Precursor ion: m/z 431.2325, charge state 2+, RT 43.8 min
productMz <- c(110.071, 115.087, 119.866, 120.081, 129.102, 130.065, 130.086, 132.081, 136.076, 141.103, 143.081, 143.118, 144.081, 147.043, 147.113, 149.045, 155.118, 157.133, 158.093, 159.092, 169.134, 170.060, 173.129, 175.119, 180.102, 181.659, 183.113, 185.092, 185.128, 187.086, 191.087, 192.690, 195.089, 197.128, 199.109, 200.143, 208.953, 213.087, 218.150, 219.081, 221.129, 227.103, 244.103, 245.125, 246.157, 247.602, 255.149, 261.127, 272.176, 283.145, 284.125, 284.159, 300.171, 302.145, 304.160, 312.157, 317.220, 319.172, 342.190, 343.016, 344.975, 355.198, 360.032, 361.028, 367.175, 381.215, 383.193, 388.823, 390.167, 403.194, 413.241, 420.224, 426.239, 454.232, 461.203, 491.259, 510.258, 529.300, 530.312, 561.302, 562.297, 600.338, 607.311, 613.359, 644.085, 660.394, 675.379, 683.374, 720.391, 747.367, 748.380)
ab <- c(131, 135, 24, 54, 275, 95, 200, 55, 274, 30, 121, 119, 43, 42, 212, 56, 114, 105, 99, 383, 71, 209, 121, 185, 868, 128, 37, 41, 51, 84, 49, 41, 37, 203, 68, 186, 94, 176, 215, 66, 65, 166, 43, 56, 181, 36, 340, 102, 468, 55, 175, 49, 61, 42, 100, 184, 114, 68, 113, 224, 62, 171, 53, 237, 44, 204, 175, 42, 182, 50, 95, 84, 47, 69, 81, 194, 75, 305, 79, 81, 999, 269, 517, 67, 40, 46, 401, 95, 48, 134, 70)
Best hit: WLAATGSR [near certain]
Formula: C38H60N12O11
Calculated monoisotopic mass: 860.4505 Da
Error: -0.0 ppm
Share of listed intensity explained: 23%
Bond coverage: 6 of 7
Species: Mycobacterium tuberculosis
Precursor neutral mass: 860.450 Da
Labelled peaks: y6 = 562.297, a2 = 272.176, y7 = 675.379, W immonium = 159.092, y5 = 491.259, y1 = 175.119, y1-NH3 = 158.093, y4 = 420.224, y3 = 319.172, b2 = 300.171, y2-NH3 = 245.125, y4-NH3 = 403.194, y3-NH3 = 302.145
Probably co-isolated: LM[Oxidation]APDVAK/2 at m/z 430.73, with y1 = 147.113, y2 = 218.150, b2 = 261.127, y3 = 317.220, y5 = 529.300, y6 = 600.338, y7 = 747.367

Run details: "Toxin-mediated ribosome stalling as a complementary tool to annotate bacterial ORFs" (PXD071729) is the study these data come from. The sample was sourced from Mycobacterium tuberculosis H37Rv. Enzymatic digestion was performed using trypsin. Mass spectrometer: Orbitrap Eclipse.